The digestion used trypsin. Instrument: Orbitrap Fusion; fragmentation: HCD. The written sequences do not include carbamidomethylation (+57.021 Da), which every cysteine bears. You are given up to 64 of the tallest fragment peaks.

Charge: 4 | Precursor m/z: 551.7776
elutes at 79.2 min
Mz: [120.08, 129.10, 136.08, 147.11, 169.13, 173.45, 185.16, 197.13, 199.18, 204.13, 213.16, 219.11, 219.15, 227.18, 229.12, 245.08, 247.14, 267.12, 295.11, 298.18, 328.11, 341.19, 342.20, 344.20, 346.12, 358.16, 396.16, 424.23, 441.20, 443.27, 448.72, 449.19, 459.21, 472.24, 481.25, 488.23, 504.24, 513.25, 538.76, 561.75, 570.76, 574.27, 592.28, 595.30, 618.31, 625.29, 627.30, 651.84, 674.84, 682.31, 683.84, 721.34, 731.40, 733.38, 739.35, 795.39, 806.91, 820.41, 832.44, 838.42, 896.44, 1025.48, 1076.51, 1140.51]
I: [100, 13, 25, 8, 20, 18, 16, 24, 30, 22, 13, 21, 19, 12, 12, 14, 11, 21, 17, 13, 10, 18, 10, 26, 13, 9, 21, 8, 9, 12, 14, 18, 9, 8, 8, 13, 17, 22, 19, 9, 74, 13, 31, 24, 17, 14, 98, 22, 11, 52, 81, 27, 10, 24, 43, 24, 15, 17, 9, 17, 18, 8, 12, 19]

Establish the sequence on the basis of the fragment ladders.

In neutral form, the 4+ precursor at m/z 551.7776 has a mass of 2203.081 Da.

Take water plus a proton (19.018) as the start and read the y series from the C-terminus:
y1 147.11: +128.09 = K
y2 204.13: +57.02 = G
y3 341.19: +137.06 = H
y4 488.23: +147.04 = M(+15.99)
y5 625.29: +137.06 = H
y6 682.31: +57.02 = G
y7 795.39: +113.08 = L/I
y8 896.44: +101.05 = T
y9 1025.48: +129.04 = E
y10 1140.51: +115.03 = D
From the last y ion to the intact peptide (MH+): 1063.58 = a gap (residues unknown)

b ladder as read from the N-terminus, with a proton (1.007) as the base:
b2 295.11: +294.10 = maybe F + M(+15.99), or M + Y; order not shown
b3 396.16: +101.05 = T
b5 592.28: +196.12 = maybe P + V; order not shown
b6 739.35: +147.07 = F
b7 838.42: +99.07 = V

Across the two ladders, b 838.42 to the complement of y 1140.51: 226.17 = a gap consistent with L/I + L/I

Reading, N- to C-terminus: [294.10 Da]T[196.12 Da]FV[226.17 Da]DETLGHM[Oxidation]HGK (unresolved stretches are given as masses). L stands for leucine or isoleucine, which have the same mass.

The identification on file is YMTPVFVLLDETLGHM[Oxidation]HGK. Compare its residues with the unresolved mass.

The gap of 294.10 is YM, calculated 294.104.
The gap of 196.12 is PV, calculated 196.121.
The gap of 226.17 is LL, calculated 226.168.
Peptide mass: 2203.081 Da (calculated).

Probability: 0.99
Marked peaks: 120.08: imm. F, 627.30: y11(2+), 683.84: y12(2+), 570.76: y10(2+), 682.31: y6, 739.35: b6, 592.28: b5, 199.18: internal LL-28, 721.34: b6-18, 344.20: internal PVF, 136.08: imm. Y, 733.38: y13(2+), 595.30: y11-64(2+), 795.39: y7, 197.13: internal PV, 204.13: y2, 651.84: y12-64(2+), 513.25: y9(2+), 396.16: b3, 267.12: a2, 169.13: internal PV-28, 538.76: y10-64(2+), 1140.51: y10, 219.15: internal VF-28, 341.19: y3, 896.44: y8, 295.11: b2, 838.42: b7, 504.24: y9-18(2+), 618.31: y6-64, 820.41: b7-18, 185.16: internal VL-28, 806.91: y14(2+), 625.29: y5, 448.72: y8(2+), 245.08: internal DE, 298.18: internal TPV, 346.12: internal DET, 213.16: internal VL, 574.27: b5-18, 488.23: y4, 129.10: y1-18, 229.12: internal LD, 227.18: internal LL, 443.27: internal PVFV, 1076.51: y10-64, 674.84: y12-18(2+), 247.14: internal VF, 731.40: y7-64, 328.11: internal DET-18, 342.20: internal LLD, 561.75: y10-18(2+), 832.44: y8-64, 459.21: internal LDET, 358.16: internal LDE, 481.25: y9-64(2+), 1025.48: y9, 147.11: y1, 424.23: y4-64